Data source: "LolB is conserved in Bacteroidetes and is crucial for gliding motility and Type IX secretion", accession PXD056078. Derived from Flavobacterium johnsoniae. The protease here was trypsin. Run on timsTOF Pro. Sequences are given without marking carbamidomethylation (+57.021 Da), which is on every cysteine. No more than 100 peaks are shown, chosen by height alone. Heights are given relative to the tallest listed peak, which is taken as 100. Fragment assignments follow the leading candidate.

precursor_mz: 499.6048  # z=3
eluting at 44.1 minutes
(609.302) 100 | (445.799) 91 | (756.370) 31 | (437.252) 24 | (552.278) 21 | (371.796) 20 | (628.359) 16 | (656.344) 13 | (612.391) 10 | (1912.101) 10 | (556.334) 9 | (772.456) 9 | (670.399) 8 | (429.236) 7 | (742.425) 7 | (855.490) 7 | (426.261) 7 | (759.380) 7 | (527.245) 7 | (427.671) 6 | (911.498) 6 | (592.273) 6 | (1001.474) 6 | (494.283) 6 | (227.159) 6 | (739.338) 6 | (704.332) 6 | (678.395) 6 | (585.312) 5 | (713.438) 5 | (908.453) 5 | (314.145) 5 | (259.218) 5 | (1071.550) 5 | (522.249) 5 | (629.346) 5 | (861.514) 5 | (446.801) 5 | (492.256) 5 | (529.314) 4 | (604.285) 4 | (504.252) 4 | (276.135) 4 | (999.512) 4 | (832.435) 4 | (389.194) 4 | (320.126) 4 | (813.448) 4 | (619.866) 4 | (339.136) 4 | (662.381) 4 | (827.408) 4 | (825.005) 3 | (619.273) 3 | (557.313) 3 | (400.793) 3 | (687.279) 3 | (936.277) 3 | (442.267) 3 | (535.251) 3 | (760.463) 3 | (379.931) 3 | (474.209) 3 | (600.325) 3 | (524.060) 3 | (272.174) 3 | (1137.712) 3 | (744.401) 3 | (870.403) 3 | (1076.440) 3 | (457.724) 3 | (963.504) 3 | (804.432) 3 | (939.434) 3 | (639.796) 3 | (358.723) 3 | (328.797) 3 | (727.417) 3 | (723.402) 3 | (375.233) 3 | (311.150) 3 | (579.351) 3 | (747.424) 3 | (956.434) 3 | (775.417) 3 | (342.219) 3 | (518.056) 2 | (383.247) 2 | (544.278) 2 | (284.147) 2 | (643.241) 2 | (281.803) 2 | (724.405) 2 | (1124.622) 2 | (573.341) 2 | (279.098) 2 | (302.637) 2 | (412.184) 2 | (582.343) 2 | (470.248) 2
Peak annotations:
* 437.252 = y3+
* 552.278 = y4+
* 609.302 = y5+
* 756.370 = y6+
* 827.408 = y7+
* 670.399 = b5+
* 535.251 = y4-NH3+
* 592.273 = y5-NH3+
* 739.338 = y6-NH3+
* 276.135 = internal AFG
* 320.126 = internal FGD
* 557.313 = internal KWIE
Rank 1: IKWIEAFGDYVR (confidence 99%)
Formula: C72H105N17O18
Error: +6.8 ppm
Intensity explained: 31%
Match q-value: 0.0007
Measured neutral mass: 1495.793 Da
Residues whose order the peaks leave open: I1-E5, Y10-R12